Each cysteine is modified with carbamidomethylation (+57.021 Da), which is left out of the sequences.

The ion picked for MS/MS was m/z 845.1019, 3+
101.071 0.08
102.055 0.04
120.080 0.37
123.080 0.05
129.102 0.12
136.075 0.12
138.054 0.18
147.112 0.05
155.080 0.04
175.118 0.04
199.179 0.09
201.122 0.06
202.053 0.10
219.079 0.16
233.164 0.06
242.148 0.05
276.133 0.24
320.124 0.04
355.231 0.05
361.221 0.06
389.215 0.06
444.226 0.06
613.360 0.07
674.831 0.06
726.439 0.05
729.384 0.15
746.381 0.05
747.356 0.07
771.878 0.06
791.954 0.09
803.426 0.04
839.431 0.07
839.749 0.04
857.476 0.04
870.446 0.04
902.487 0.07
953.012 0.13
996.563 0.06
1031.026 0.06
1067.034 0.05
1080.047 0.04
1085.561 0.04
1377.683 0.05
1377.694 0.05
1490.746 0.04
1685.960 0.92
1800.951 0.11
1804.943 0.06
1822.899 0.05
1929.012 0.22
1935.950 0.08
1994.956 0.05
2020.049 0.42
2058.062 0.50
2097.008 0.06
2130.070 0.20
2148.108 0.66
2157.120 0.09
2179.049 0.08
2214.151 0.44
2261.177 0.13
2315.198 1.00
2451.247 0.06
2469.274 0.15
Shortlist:
1. AM(ox)TGVEQW(diox)PYRAVAQALEVIPR: 40%
Peak assignments: 101.071: Imm-Q, 102.055: Imm-E, 136.075: Imm-Y, 155.080: b2-CH4SO, 175.118: y1, 219.079: b2, 242.148: AVA internal, 320.124: b3, 613.360: y5, 726.439: y6, 791.954: y14^2+, 839.431: precursor-NH3^3+, 996.563: y9, 1800.951: y15, 1929.012: y16, 2058.062: y17, 2157.120: y18, 2214.151: y19, 2315.198: y20

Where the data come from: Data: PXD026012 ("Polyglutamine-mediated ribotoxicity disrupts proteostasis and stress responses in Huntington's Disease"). The study's record names Homo sapiens and Mus musculus. Sample details: method: HCD, Orbitrap MS/MS peak list (MaxQuant). Proteins were subjected to digestion with trypsin. Fragment m/z values are singly charged equivalents where a charge could be assigned, and as recorded otherwise.